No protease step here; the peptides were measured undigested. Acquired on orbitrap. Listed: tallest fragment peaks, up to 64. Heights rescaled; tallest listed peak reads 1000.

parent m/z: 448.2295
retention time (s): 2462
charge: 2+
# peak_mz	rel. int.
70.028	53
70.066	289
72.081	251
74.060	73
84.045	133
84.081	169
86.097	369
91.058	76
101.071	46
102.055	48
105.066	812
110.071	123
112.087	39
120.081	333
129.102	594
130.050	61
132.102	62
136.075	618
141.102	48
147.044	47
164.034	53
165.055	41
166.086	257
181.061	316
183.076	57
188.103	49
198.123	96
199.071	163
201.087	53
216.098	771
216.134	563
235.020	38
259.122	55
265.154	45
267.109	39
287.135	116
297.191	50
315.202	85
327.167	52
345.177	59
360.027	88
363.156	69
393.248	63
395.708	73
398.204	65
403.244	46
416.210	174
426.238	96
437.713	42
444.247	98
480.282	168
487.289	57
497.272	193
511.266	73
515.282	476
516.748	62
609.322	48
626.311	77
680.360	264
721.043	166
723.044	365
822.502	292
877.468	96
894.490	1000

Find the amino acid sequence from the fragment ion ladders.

Precursor at m/z 448.2295 and 2+, hence neutral mass 894.444 Da.

y series read C-terminus first; origin at water plus a proton (19.018):
y1 166.086: +147.068 = F
y2 265.154: +99.068 = V
y3 393.248: +128.094 = K
y4 480.282: +87.034 = S
y5 609.322: +129.040 = E
y6 680.360: +71.038 = A
From the last y ion up to MH+: 215.09 = a gap that may be N + T, or Q + S (this step gives no order)

From a start of one proton (1.007), the b ions read from the N-terminal end:
b2 216.098: +215.091 = a gap that may be N + T, or Q + S (this step gives no order)
b3 287.135: +71.037 = A

These singly charged ions give only part of the sequence: <215.091>AESKVF.

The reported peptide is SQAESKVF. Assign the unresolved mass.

215.091: SQ, 215.091 by calculation
Calculated mass 894.445 Da; observed 894.444 Da.

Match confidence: 99%
Identified fragments:
m/z 216.098: b2
m/z 120.081: immonium F
m/z 680.360: y6
m/z 166.086: y1
m/z 72.081: immonium V
m/z 84.081: immonium K-17
m/z 480.282: y4
m/z 199.071: b2-17
m/z 84.045: immonium E-18
m/z 287.135: b3
m/z 444.247: internal ESKV
m/z 315.202: internal SKV
m/z 395.708: y7-18^2
m/z 393.248: y3
m/z 345.177: internal ESK
m/z 327.167: internal ESK-18
m/z 297.191: internal SKV-18
m/z 188.103: a2
m/z 102.055: immonium E
m/z 609.322: y5
m/z 101.071: immonium Q
m/z 265.154: y2